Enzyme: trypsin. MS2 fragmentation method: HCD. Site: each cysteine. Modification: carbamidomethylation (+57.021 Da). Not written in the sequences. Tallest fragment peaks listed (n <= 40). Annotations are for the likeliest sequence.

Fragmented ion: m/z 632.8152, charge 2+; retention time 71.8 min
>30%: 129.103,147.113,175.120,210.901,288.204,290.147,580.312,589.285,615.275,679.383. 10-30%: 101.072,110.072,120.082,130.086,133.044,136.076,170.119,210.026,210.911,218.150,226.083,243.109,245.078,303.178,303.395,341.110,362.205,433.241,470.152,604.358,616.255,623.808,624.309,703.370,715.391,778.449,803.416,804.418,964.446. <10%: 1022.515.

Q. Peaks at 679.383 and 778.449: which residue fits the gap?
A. The gap is 99.066, which matches valine (V), residue mass 99.068.

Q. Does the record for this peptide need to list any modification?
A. No.

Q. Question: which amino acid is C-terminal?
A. It is lysine (K).

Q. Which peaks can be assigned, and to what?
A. y1 147.11; y2 218.15; y4 362.21; y5 433.24; y6 580.31; y7 679.38; y8 778.45; y10 1022.52; b2 243.11; y1-H2O 129.10; y1-NH3 130.09; b2-NH3 226.08; b3-NH3 341.11; b4-NH3 470.15; a1 101.07; parent-H2O^2 623.81; immonium F 120.08; parent-H2O^2 iso1 624.31

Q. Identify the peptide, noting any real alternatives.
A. QNDEVVFAGSAK (confidence 0.99)